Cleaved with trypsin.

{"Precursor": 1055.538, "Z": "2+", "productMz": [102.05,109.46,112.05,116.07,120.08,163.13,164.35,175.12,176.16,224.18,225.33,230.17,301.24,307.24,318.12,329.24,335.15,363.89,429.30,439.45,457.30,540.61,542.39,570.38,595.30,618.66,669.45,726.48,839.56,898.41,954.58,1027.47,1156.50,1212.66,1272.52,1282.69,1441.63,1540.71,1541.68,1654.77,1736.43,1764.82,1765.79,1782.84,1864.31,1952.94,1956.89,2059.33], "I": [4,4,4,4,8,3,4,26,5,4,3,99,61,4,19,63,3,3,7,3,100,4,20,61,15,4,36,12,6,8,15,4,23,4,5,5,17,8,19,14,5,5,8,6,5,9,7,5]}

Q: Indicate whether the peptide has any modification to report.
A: Yes. Modification list: a TMT 6/10/11-plex tag on the N-terminus and carbamidomethylation on C15.

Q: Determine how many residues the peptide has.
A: 16 residues.

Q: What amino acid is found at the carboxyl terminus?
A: The residue is arginine (R).

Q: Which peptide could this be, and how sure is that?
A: (tmt)-VQLVGLDEESSEFIC(cam)R
Assignment confidence: very high, 99%

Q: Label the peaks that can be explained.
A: 457.30 -> b2+; 230.17 -> cleaved tag; 329.24 -> b1+; 301.24 -> a1+; 570.38 -> b3+; 669.45 -> b4+; 175.12 -> y1+; 1156.50 -> y9+; 542.39 -> a3+; 318.12 -> y2-NH3+; 1441.63 -> y12+; 954.58 -> b7+; 595.30 -> y4+; 726.48 -> b5+; 120.08 -> immonium F; 1540.71 -> y13+; 898.41 -> y7+; 429.30 -> a2+; 839.56 -> b6+; 1764.82 -> y15-NH3+; 1282.69 -> b10-NH3+; 1027.47 -> y8+; 1212.66 -> b9+; 102.05 -> immonium E; 335.15 -> y2+

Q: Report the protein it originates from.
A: DDB1- and CUL4-associated factor 7 (DCAF7, P61962), residues 47 to 62.